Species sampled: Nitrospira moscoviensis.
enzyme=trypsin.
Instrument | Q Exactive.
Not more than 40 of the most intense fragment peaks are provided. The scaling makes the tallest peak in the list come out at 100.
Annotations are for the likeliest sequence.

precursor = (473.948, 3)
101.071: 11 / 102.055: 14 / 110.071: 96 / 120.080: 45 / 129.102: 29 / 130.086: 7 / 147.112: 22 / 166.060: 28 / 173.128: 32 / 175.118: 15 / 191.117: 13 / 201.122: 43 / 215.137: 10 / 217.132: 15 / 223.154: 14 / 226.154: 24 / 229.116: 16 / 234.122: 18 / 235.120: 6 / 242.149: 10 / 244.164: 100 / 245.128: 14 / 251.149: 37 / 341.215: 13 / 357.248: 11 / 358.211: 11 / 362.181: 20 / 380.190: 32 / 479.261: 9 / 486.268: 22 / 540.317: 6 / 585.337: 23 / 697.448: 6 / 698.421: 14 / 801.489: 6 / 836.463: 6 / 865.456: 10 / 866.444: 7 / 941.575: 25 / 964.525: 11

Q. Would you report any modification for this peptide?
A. The answer is no.

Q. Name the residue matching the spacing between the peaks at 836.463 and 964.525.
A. The gap comes to 128.062. The residue that fits is glutamine (Q), residue mass 128.059.

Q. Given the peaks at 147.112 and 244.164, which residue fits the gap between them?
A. The gap is 97.052, which matches proline (P), residue mass 97.053.

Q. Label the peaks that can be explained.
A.
y1 +K	147.112
y2 +P	244.164
y3 +L	357.248
y6 +LQV	697.448
y8 +PF	941.575
b2 +VE	229.116
b4 +IH	479.261
b7 +PFL	836.463
b8 +Q	964.525
y1-H2O	129.102
y1-NH3	130.086
y2-H2O	226.154
a2	201.122
int(PF-CO)	217.132
int(IH-CO)	223.154
int(LQ)	242.149
int(PF)	245.128
int(IH)	251.149
int(LQV)	341.215
int(PFL)	358.211
int(EIH-H2O)	362.181
int(EIH)	380.190
int(PFLQ)	486.268
int(PFLQV)	585.337
int(PFLQVL)	698.421
imm(Q)	101.071
imm(E)	102.055
imm(H)	110.071
imm(F)	120.080

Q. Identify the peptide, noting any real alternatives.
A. VEIHPFLQVLPK - near certain

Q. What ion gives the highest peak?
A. Ion y2 is the peak at m/z 244.164: the last 2 residues (PK), charge 1+.

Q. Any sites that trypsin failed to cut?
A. Missed cleavages: none.